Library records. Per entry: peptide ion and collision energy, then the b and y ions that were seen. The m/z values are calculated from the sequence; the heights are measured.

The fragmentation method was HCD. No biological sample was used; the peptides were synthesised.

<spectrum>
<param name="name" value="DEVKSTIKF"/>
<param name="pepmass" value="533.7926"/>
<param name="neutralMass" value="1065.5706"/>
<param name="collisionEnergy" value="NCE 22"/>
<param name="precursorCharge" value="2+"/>
<masses>166.086 245.077 294.181 344.145 362.224 407.265 411.758 451.253 472.240 476.279 508.313 559.272 595.345 660.320 723.440 773.404 822.508 901.499</masses>
<heights>320 539 446 186 21 28 646 384 47 335 41 44 246 94 330 999 235 239</heights>
<ann>"y1" "b2" "y2" "b3" "y6++" "y3" "y7++" "b8++" "b4" "y8++" "y4" "b5" "y5" "b6" "y6" "b7" "y7" "b8"</ann>
</spectrum>

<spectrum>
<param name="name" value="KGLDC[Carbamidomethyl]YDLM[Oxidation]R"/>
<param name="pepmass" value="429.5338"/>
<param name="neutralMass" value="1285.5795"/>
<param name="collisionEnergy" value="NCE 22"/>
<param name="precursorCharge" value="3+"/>
<masses>175.119 186.124 207.621 218.123 275.636 287.636 299.208 322.154 357.168 369.168 414.235 426.681 435.238 437.183 550.265 574.265 713.329 737.329 852.356 965.440</masses>
<heights>70 19 10 85 51 47 59 256 68 12 235 55 598 19 999 978 145 155 188 18</heights>
<ann>"y1" "b2" "b4++" "y3++" "y4++" "b5++" "b3" "y2" "y5++" "b6++" "b4" "b7++" "y3" "y6++" "y4" "b5" "y5" "b6" "b7" "b8"</ann>
</spectrum>

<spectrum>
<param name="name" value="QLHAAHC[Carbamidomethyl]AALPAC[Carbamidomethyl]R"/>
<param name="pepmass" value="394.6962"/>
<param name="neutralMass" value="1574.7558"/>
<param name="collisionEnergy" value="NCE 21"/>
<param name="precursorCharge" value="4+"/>
<masses>175.119 242.150 252.123 297.141 320.820 329.675 335.150 379.209 406.187 409.690 445.208 450.246 480.727 503.239 537.269 599.284 616.324 658.342 960.447</masses>
<heights>41 7 765 35 31 10 187 12 360 65 374 8 981 999 167 57 10 26 33</heights>
<ann>"y1" "b2" "y4++" "b8+++" "b9+++" "b6++" "y2" "b3" "y3" "b7++" "b8++" "b4" "b9++" "y4" "b10++" "y11++" "y5" "b6" "b9"</ann>
</spectrum>

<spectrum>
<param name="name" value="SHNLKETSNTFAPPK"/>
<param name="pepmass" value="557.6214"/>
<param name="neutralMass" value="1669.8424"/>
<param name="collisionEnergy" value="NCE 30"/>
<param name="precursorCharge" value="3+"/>
<masses>147.113 171.113 225.098 244.166 280.166 290.664 330.689 339.141 341.218 355.185 405.709 412.255 449.225 452.225 506.246 546.272 556.770 559.324 580.320 610.320 630.304 660.372 665.823 666.862 709.363 714.349 723.883 774.414 792.412 810.410 861.446 897.442 962.494 1011.485 1091.537 1112.533 1219.632 1330.639</masses>
<heights>79 9 641 354 9 8 9 136 999 65 57 216 28 165 41 94 116 162 39 94 105 189 226 66 36 41 281 99 15 15 116 13 74 27 75 9 30 36</heights>
<ann>"y1" "y3++" "b2" "y2" "y5++" "b5++" "y6++" "b3" "y3" "b6++" "b7++" "y4" "b8++" "b4" "b9++" "y10++" "b10++" "y5" "b5" "y11++" "b11++" "y6" "b12++" "y12++" "b6" "b13++" "y13++" "y7" "y14++" "b7" "y8" "b8" "y9" "b9" "y10" "b10" "y11" "b12"</ann>
</spectrum>

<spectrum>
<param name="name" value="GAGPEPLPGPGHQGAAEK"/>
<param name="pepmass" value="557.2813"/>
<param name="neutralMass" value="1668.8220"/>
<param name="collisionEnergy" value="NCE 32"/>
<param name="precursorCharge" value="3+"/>
<masses>129.066 147.113 186.087 276.155 283.140 347.193 370.688 399.199 412.183 418.230 447.725 475.251 476.236 524.762 581.304 603.310 622.320 629.831 694.352 740.369 742.878 762.365 771.389 797.390 894.443 951.464 1048.517 1161.601 1258.654</masses>
<heights>39 36 22 11 11 13 11 2 24 5 78 23 61 999 71 24 10 340 30 13 24 3 28 12 33 31 156 3 8</heights>
<ann>"b2" "y1" "b3" "y2" "b4" "y3" "y7++" "y8++" "b5" "y4" "y9++" "y5" "y10++" "y11++" "y12++" "y6" "b7" "y13++" "y14++" "y7" "y15++" "b17++" "y16++" "y8" "y9" "y10" "y11" "y12" "y13"</ann>
</spectrum>

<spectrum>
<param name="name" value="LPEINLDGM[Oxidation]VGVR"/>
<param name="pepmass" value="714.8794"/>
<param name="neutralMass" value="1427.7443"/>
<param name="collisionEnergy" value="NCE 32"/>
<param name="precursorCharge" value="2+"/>
<masses>175.119 211.144 274.187 331.209 340.187 430.277 431.726 453.271 488.748 545.290 567.314 577.313 609.811 634.334 658.337 680.398 749.361 795.425 862.445 976.488 999.482 1089.572 1218.615 1315.667</masses>
<heights>129 325 26 148 999 76 5 122 12 23 176 28 6 398 699 36 533 40 308 673 9 360 245 49</heights>
<ann>"y1" "b2" "y2" "y3" "b3" "y4" "y8++" "b4" "y9++" "y10++" "b5" "y5" "y11++" "y6" "y12++" "b6" "y7" "b7" "y8" "y9" "b9" "y10" "y11" "y12"</ann>
</spectrum>

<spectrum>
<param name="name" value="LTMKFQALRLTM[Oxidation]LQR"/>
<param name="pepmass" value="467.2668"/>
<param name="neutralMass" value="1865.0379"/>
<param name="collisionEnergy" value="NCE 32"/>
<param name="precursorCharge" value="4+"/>
<masses>175.119 215.139 373.222 416.262 467.265 467.269 507.629 523.811 545.315 551.309 559.329 584.992 623.358 696.893 760.940 777.429</masses>
<heights>134 114 17 23 174 174 215 29 22 135 141 160 279 999 490 32</heights>
<ann>"y1" "b2" "y9+++" "y3" "b8++" "y7++" "y12+++" "y8++" "b9++" "y13+++" "y9++" "y14+++" "y10++" "y11++" "y12++" "y6"</ann>
</spectrum>

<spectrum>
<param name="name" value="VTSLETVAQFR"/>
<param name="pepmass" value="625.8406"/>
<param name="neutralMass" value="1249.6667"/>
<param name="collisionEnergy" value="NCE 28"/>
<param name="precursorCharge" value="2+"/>
<masses>175.119 201.123 288.155 310.679 322.187 361.203 401.239 425.725 450.246 482.267 521.283 525.783 530.282 576.306 620.352 631.330 721.399 730.398 801.435 850.442 929.494 963.526 1050.558 1151.605</masses>
<heights>72 622 110 4 167 6 70 26 204 30 755 24 100 51 402 46 974 22 12 999 5 272 890 115</heights>
<ann>"y1" "b2" "b3" "y5++" "y2" "y6++" "b4" "y7++" "y3" "y8++" "y4" "y9++" "b5" "y10++" "y5" "b6" "y6" "b7" "b8" "y7" "b9" "y8" "y9" "y10"</ann>
</spectrum>

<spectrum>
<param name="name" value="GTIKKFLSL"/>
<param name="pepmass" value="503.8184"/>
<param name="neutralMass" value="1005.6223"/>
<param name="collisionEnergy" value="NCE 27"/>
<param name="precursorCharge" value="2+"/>
<masses>132.102 159.076 219.134 272.160 332.218 338.213 368.242 394.755 400.255 424.784 438.271 475.308 479.286 528.350 607.381 675.419 735.476 788.503 848.560 875.535</masses>
<heights>221 217 999 18 50 14 67 134 28 627 382 168 28 93 257 125 408 353 138 61</heights>
<ann>"y1" "b2" "y2" "b3" "y3" "b6++" "y6++" "b7++" "b4" "y7++" "b8++" "y8++" "y4" "b5" "y5" "b6" "y6" "b7" "y7" "b8"</ann>
</spectrum>

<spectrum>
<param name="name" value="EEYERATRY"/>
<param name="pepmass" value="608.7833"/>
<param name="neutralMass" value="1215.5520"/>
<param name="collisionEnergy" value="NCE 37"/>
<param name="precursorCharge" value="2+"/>
<masses>182.081 259.092 333.688 338.182 398.209 422.156 439.230 479.741 510.267 518.246 544.262 551.198 707.299 795.411 879.384 958.474</masses>
<heights>109 372 296 83 462 28 147 495 397 999 323 15 110 22 115 11</heights>
<ann>"y1" "b2" "y5++" "y2" "y6++" "b3" "y3" "y7++" "y4" "b8++" "y8++" "b4" "b5" "y6" "b7" "y7"</ann>
</spectrum>

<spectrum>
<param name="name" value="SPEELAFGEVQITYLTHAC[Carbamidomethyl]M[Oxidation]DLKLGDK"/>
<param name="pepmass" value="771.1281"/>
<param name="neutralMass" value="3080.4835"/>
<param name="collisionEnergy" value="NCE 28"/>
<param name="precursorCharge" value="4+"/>
<masses>147.113 185.092 314.135 319.161 432.245 443.177 556.261 627.298 652.310 702.834 759.376 774.367 840.908 880.445 891.432 935.487 947.974 958.475 960.431 993.994 1012.003 1059.499 1061.537 1154.569 1166.554 1187.558 1303.613</masses>
<heights>332 146 105 96 157 166 234 433 187 239 336 355 501 108 999 96 743 86 712 116 384 189 145 145 166 138 121</heights>
<ann>"y1" "b2" "b3" "y3" "y4" "b4" "b5" "b6" "y11++" "y12++" "y13++" "b7" "y14++" "y23+++" "y15++" "y8" "y16++" "b17++" "b9" "b18++" "y17++" "b10" "y18++" "y20++" "y10" "b11" "y11"</ann>
</spectrum>